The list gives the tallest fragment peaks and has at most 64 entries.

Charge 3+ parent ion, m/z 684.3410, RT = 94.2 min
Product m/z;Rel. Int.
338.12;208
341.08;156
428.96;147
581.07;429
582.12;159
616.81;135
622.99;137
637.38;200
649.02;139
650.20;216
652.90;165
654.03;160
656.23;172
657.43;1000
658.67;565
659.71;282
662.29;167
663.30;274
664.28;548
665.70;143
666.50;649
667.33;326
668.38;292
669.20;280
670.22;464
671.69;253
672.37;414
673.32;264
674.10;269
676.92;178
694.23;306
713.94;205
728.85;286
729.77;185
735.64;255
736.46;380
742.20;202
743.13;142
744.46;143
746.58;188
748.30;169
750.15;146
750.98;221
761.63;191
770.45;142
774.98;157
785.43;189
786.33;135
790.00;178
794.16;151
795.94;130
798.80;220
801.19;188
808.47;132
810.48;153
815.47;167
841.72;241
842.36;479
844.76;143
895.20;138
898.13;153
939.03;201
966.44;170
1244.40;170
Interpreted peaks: 338.12 y2 +YR, 581.07 y4 +DQ, 694.23 y5 +L, 895.20 b7, 966.44 b8 +A, 1244.40 b10 +YD, 622.99 b10++, 670.22 b11-H2O++, 939.03 b15++ or y15-H2O++, 582.12 y4 M+1
Sequence: (cam)-VTYVDFLAYDILDQYR
Probability: 0.35

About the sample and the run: Experimental condition: material: liver. The proteins were cleaved with trypsin. Peptide fragmentation: CID. MS2 resolution: low (0.5 m/z tolerance).